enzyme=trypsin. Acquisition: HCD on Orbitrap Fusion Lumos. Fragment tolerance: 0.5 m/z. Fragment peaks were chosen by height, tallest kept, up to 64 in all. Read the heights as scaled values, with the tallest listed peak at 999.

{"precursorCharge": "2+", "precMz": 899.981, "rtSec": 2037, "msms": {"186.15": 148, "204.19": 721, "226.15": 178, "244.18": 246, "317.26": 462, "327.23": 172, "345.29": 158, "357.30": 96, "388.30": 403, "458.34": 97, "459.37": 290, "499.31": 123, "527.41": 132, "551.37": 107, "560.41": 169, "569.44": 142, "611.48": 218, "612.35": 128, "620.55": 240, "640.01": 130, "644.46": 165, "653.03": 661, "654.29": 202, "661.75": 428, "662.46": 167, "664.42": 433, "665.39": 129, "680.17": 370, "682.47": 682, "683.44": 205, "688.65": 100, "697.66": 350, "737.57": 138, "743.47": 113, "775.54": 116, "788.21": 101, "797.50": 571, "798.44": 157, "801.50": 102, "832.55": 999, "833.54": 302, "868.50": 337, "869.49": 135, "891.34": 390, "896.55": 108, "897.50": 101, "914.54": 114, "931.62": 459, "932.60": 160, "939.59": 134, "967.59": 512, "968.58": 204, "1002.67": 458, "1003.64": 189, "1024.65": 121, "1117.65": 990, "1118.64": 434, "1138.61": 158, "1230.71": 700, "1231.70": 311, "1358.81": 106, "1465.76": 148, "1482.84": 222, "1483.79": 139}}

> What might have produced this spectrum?
(-17.03)-QITDKLDAVGNTTAAIGK
Match confidence: very strong
Runners-up: none in contention

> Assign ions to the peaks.
204.19	y(2)
317.26	y(3)
388.30	y(4)
459.37	y(5)
560.41	y(6)
775.54	y(8)
832.55	y(9)
931.62	y(10)
1002.67	y(11)
1117.65	y(12)
1230.71	y(13)
1358.81	y(14)
680.17	y(14)(2+)
737.57	y(15)(2+)
788.21	y(16)(2+)
569.44	b(5)
682.47	b(6)
797.50	b(7)
868.50	b(8)
967.59	b(9)
1024.65	b(10)
1138.61	b(11)
620.55	b(12)(2+)
1482.84	b(15)
186.15	y(2)-H2O
644.46	y(7)-NH3
914.54	y(10)-NH3
551.37	b(5)-H2O
664.42	b(6)-H2O
1465.76	b(15)-NH3
939.59	a(9)
891.34	p-H2O(2+)
683.44	b(6)+i
798.44	b(7)+i
833.54	y(9)+i
869.49	b(8)+i
932.60	y(10)+i
968.58	b(9)+i
1003.64	y(11)+i
1118.64	y(12)+i
1231.70	y(13)+i
1483.79	b(15)+i